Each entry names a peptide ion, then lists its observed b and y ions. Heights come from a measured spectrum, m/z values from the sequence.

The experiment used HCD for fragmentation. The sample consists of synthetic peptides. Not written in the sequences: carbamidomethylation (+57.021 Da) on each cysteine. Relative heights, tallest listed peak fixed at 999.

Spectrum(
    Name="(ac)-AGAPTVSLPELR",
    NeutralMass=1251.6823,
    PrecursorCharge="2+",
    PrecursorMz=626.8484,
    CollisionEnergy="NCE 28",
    masses=[171.076, 175.119, 242.114, 288.203, 339.166, 440.214, 506.295, 514.298, 539.282, 541.814, 627.382, 714.414, 813.483, 914.531, 1011.583],
    heights=[380, 20, 300, 50, 10, 20, 999, 280, 10, 10, 190, 360, 170, 100, 689],
    ann=["b2", "y1", "b3", "y2", "b4", "b5", "y9^2", "y4", "b6", "y10^2", "y5", "y6", "y7", "y8", "y9"]
)

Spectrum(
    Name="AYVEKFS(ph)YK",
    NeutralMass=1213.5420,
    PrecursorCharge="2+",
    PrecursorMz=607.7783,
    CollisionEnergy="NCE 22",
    masses=[147.113, 235.108, 310.176, 334.176, 463.219, 477.174, 490.728, 572.260, 738.382, 752.338, 881.380, 980.449],
    heights=[270, 969, 290, 480, 260, 200, 989, 460, 240, 330, 889, 999],
    ann=["y1", "b2", "y2", "b3", "b4", "y3", "y7^2", "y8^2", "b6", "y5", "y6", "y7"]
)

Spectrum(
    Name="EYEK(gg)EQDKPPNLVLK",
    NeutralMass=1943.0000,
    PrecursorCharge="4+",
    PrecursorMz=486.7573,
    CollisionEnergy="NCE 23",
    masses=[147.113, 236.678, 260.197, 293.113, 332.650, 359.265, 384.564, 390.753, 397.172, 427.578, 454.800, 472.349, 508.291, 512.313, 551.305, 576.343, 586.392, 605.660, 640.864, 683.445, 736.836, 780.498, 793.378],
    heights=[140, 50, 290, 40, 20, 300, 140, 200, 20, 50, 230, 200, 430, 999, 230, 949, 50, 110, 390, 80, 40, 440, 80],
    ann=["y1", "y4^2", "y2", "b2", "b4^2", "y3", "y10^3", "y7^2", "b5^2", "y11^3", "y8^2", "y4", "y12^3", "y9^2", "y13^3", "y10^2", "y5", "y14^3", "y11^2", "y6", "b11^2", "y7", "b12^2"]
)

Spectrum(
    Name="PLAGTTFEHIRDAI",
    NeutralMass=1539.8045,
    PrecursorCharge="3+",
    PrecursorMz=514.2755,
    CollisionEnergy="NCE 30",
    masses=[132.102, 203.139, 211.144, 282.181, 362.709, 474.267, 551.288, 587.351, 601.812, 630.323, 665.841, 722.383, 724.410, 853.453, 1000.521, 1101.569],
    heights=[559, 250, 260, 60, 90, 140, 80, 190, 50, 240, 999, 320, 160, 140, 100, 70],
    ann=["y1", "y2", "b2", "b3", "y6^2", "y4", "y9^2", "y5", "y10^2", "y11^2", "y12^2", "y13^2", "y6", "y7", "y8", "y9"]
)

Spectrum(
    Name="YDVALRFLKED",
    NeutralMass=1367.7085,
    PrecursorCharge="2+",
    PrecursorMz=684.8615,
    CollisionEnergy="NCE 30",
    masses=[134.045, 263.087, 279.098, 359.698, 378.166, 391.182, 433.232, 449.203, 460.764, 489.774, 496.282, 504.266, 545.816, 553.821, 562.287, 603.330, 618.343, 651.335, 718.388, 807.436, 865.457, 920.520, 978.541, 991.557, 1090.625, 1106.636, 1205.652],
    heights=[70, 160, 899, 20, 340, 480, 20, 120, 20, 10, 90, 50, 719, 80, 20, 200, 999, 60, 180, 210, 170, 300, 639, 529, 280, 410, 170],
    ann=["y1", "y2", "b2", "b6^2", "b3", "y3", "b7^2", "b4", "y7^2", "b8^2", "y8^2", "y4", "y9^2", "b9^2", "b5", "y10^2", "b10^2", "y5", "b6", "y6", "b7", "y7", "b8", "y8", "y9", "b9", "y10"]
)